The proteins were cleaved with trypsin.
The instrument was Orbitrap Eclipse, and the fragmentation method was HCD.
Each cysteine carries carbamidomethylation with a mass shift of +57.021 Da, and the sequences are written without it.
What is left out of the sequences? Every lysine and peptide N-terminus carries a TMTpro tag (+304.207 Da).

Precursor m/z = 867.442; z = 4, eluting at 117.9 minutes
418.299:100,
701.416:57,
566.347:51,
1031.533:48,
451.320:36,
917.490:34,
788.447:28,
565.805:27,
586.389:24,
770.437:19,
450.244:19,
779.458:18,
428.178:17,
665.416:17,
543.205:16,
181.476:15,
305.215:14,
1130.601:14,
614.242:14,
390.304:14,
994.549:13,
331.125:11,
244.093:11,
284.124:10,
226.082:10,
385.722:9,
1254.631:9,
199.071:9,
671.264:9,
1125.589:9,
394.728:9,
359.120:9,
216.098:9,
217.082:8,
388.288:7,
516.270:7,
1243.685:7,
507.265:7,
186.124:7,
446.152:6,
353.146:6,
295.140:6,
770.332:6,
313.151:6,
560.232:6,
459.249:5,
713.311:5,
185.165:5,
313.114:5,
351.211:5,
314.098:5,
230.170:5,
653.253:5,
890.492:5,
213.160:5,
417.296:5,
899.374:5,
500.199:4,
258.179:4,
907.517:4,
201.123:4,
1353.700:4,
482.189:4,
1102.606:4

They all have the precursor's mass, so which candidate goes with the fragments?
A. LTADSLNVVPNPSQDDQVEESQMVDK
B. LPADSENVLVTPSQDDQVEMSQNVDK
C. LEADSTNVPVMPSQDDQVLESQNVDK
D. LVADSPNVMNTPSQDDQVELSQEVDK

Candidate B: LPADSENVLVTPSQDDQVEMSQNVDK. Tally of matched b and y ions: 4 for A, 17 for B, 7 for C and 4 for D.

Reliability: high, 99%
Explained peaks:
  451.320 y1+ +K
  566.347 y2+ +D
  665.416 y3+ +V
  779.458 y4+ +N
  907.517 y5+ +Q
  994.549 y6+ +S
  1125.589 y7+ +M
  1254.631 y8+ +E
  1353.700 y9+ +V
  418.299 b1+ +L
  586.389 b3+ +PA
  701.416 b4+ +D
  788.447 b5+ +S
  917.490 b6+ +E
  1031.533 b7+ +N
  1130.601 b8+ +V
  1243.685 b9+ +L
  890.492 y5-NH3+
  770.437 b5-H2O+
  390.304 a1+
  1102.606 a8+
  185.165 internal VL-CO
  199.071 internal SE-H2O
  201.123 internal VT
  213.160 internal VL
  216.098 internal SQ
  217.082 internal SE
  226.082 internal EN-H2O
  244.093 internal EN
  284.124 internal PAD
  295.140 internal PSQ-H2O
  313.114 internal SEN-H2O
  313.151 internal PSQ
  331.125 internal SEN
  359.120 internal QDD
  428.178 internal PSQD
  446.152 internal DSEN
  500.199 internal PADSE
  543.205 internal PSQDD
  614.242 internal PADSEN
  671.264 internal PSQDDQ
  305.215 whole tag